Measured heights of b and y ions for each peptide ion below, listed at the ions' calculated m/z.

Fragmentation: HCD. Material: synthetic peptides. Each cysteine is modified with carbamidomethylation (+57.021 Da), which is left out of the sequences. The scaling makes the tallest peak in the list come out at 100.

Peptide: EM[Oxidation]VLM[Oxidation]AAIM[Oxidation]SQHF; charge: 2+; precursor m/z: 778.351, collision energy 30
166.086;2 y1
277.085;65 b2
303.145;34 y2
376.154;46 b3
431.204;4 y3
489.238;13 b4
518.236;22 y4
534.236;8 y9(2+)
590.778;8 y10(2+)
636.273;5 b5
640.312;3 y11(2+)
665.271;35 y5
707.310;4 b6
778.347;100 b7
778.355;100 y6
849.392;39 y7
920.429;62 y8
1067.465;45 y9
1180.549;28 y10
1279.617;14 y11

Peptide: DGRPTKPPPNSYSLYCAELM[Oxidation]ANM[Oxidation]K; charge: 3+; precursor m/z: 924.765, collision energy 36
147.113;39 y1
294.148;27 y2
329.157;46 b3
376.706;36 b7(2+)
408.191;22 y3
425.233;34 b8(2+)
479.228;20 y4
527.257;22 b5
574.296;21 b11(2+)
655.352;100 b6
655.828;28 b12(2+)
699.344;51 b13(2+)
739.348;13 y6
752.405;14 b7
755.886;37 b14(2+)
837.418;32 b15(2+)
849.458;13 b8
939.427;19 y8
952.952;18 b17(2+)
1017.473;32 b18(2+)

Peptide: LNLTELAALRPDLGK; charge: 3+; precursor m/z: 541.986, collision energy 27
147.113;4 y1
204.134;3 y2
228.134;51 b2
317.218;10 y3
341.218;8 b3
435.264;2 y8(2+)
442.266;2 b4
470.782;8 y9(2+)
527.324;19 y10(2+)
529.298;5 y5
591.846;52 y11(2+)
642.370;85 y12(2+)
685.399;4 y6
698.912;100 y13(2+)
755.933;48 y14(2+)
798.483;4 y7
869.520;7 y8
940.557;9 y9
1053.641;3 y10

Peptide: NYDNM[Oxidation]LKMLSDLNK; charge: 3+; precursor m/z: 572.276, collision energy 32
147.113;98 y1
261.156;53 y2
278.114;15 b2
374.240;55 y3
393.140;10 b3
489.267;22 y4
576.299;100 y5
604.823;15 y10(2+)
661.844;49 y11(2+)
689.383;59 y6
719.357;96 y12(2+)
800.889;31 y13(2+)
820.423;84 y7
948.518;23 y8
1061.602;11 y9

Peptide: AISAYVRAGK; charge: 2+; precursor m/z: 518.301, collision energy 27
147.113;3 y1
185.128;45 b2
204.134;1 y2
272.160;12 b3
275.171;2 y3
343.198;4 b4
347.206;4 y6(2+)
382.724;5 y7(2+)
426.240;82 y8(2+)
431.272;6 y4
445.248;1 b9(2+)
482.782;14 y9(2+)
506.261;2 b5
530.341;17 y5
605.329;1 b6
693.404;27 y6
761.430;1 b7
764.441;19 y7
832.468;1 b8
851.473;100 y8
889.489;2 b9
964.557;1 y9

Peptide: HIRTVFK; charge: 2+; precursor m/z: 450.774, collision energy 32
147.113;100 y1
251.150;26 b2
254.653;12 b4(2+)
294.181;33 y2
304.187;32 b5(2+)
377.722;28 b6(2+)
407.251;14 b3
508.299;11 b4
607.367;73 b5
650.398;61 y5
754.436;58 b6
763.482;71 y6

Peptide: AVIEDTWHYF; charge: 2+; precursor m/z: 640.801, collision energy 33
166.086;12 y1
171.113;99 b2
284.197;19 b3
329.150;16 y2
377.171;2 y5(2+)
413.239;3 b4
466.208;100 y3
528.266;2 b5
555.748;2 y8(2+)
652.288;19 y4
753.336;22 y5
868.362;59 y6
997.405;66 y7
1110.489;42 y8

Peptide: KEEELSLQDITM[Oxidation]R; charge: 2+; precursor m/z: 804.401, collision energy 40
175.119;100 y1
258.145;44 b2
322.154;6 y2
387.187;27 b3
516.230;20 b4
536.286;34 y4
611.311;8 y10(2+)
629.314;17 b5
651.313;17 y5
779.372;18 y6
892.456;10 y7
957.489;6 b8
979.488;28 y8
1072.516;13 b9
1092.572;14 y9
1286.647;74 b11

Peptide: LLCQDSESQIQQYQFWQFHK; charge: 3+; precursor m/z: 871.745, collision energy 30
147.113;21 y1
227.175;77 b2
284.172;66 y2
387.206;55 b3
431.240;58 y3
446.727;5 y6(2+)
515.265;7 b4
559.299;61 y4
592.288;15 y8(2+)
630.292;21 b5
717.324;6 b6
720.346;7 y10(2+)
745.378;86 y5
776.888;6 y11(2+)
846.366;21 b7
884.434;16 y13(2+)
892.446;96 y6
933.398;5 b8
992.471;21 y15(2+)
1020.505;60 y7
1049.984;19 y16(2+)
1061.457;27 b9
1114.014;18 y17(2+)
1174.541;5 b10
1183.568;100 y8
1194.029;23 y18(2+)
1311.627;60 y9
1439.686;50 y10
1552.770;17 y11

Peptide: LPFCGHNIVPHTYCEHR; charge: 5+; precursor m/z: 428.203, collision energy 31
156.593;4 y2(2+)
175.119;54 y1
211.144;25 b2
301.129;11 y4(2+)
312.178;67 y2
334.812;4 y7(3+)
367.163;16 y8(3+)
382.661;14 y5(2+)
400.186;23 y9(3+)
413.687;54 b7(2+)
433.185;31 y6(2+)
441.220;22 y3
501.714;58 y7(2+)
521.581;15 y12(3+)
540.588;5 y13(3+)
550.241;96 y8(2+)
593.932;28 y14(3+)
599.775;18 y9(2+)
601.251;80 y4
642.954;20 y15(3+)
764.314;70 y5
781.868;4 y12(2+)
810.378;5 y13(2+)
826.366;10 b7
865.362;100 y6
1002.421;17 y7
1099.474;45 y8

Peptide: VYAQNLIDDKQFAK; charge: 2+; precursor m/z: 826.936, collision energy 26
147.113;62 y1
218.150;41 y2
263.139;100 b2
334.176;48 b3
365.218;20 y3
462.235;10 b4
493.277;15 y4
621.372;17 y5
689.362;44 b6
695.870;20 y12(2+)
736.399;33 y6
851.426;71 y7
964.510;68 y8
1077.594;19 y9
1191.637;20 y10

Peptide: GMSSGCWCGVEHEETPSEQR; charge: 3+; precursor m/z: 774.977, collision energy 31
175.119;26 y1
189.069;76 b2
276.101;24 b3
303.178;57 y2
308.656;9 y5(2+)
519.252;9 y4
556.752;26 y9(2+)
616.305;100 y5
621.273;9 y10(2+)
699.318;58 y12(2+)
717.353;55 y6
779.334;87 y13(2+)
846.395;54 y7
872.373;76 y14(2+)
952.389;23 y15(2+)
975.438;69 y8
980.899;82 y16(2+)
1024.415;52 y17(2+)
1067.931;51 y18(2+)
1112.497;52 y9
1241.539;56 y10
1397.629;32 y12
1557.660;14 y13

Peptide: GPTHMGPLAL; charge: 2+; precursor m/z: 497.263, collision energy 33
132.102;100 y1
155.081;7 b2
203.139;77 y2
256.129;2 b3
262.618;2 b5(2+)
291.129;1 b6(2+)
339.655;28 b7(2+)
393.188;13 b4
396.197;13 b8(2+)
413.276;2 y4
431.716;6 b9(2+)
470.297;1 y5
524.229;35 b5
581.250;36 b6
601.338;1 y6
678.303;7 b7
738.397;1 y7
791.387;89 b8
839.444;2 y8
862.424;65 b9

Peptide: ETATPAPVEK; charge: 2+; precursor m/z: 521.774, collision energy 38
147.113;6 y1
231.098;7 b2
276.155;21 y2
302.135;3 b3
320.687;13 y6(2+)
371.211;1 y7(2+)
375.224;6 y3
403.182;1 b4
472.277;100 y4
543.314;19 y5
640.366;64 y6
741.414;9 y7
812.451;6 y8
913.499;1 y9